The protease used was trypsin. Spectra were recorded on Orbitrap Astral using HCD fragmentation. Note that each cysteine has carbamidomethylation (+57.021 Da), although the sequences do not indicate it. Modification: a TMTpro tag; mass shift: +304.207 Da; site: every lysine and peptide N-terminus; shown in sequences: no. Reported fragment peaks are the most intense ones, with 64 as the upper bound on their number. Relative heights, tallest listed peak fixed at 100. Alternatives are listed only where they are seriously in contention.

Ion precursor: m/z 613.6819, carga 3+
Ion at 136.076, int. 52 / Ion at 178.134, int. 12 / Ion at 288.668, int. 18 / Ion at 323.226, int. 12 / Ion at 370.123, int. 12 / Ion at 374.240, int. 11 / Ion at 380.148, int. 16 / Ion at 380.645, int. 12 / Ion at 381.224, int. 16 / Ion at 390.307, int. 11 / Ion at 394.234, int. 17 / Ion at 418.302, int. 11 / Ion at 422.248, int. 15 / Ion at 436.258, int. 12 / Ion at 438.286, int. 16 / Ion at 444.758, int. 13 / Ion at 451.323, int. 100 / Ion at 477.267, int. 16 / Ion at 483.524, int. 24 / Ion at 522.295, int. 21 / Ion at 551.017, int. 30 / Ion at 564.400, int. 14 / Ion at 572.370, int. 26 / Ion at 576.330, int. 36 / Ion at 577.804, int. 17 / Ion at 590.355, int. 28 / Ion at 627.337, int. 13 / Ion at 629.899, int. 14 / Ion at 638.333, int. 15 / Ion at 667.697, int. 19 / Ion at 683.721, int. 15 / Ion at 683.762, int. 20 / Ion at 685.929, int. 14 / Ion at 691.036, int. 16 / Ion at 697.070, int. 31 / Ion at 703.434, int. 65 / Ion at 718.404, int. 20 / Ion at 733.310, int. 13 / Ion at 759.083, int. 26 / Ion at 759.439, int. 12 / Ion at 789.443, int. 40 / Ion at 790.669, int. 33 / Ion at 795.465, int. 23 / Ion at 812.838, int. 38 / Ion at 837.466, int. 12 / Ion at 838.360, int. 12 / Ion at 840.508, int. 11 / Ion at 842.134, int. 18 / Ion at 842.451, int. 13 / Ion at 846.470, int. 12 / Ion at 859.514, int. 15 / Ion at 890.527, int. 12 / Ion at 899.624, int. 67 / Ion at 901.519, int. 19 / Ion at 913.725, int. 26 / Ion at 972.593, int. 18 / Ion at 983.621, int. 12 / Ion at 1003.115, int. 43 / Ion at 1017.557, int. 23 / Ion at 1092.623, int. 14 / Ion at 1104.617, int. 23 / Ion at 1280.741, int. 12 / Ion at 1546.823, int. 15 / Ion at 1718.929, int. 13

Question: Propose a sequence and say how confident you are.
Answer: DGVNVVEEEIK
Posterior probability: 0.99

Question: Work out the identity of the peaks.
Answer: 451.323 y(1), 789.443 b(5), 576.330 b(3), 1017.557 b(7), 477.267 b(2), 564.400 y(2)

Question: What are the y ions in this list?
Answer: y1 and y2.

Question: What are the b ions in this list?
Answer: b2, b3, b5 and b7.

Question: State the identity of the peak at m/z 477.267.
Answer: m/z 477.267 = b(2); the first 2 residues (DG), charge 1+.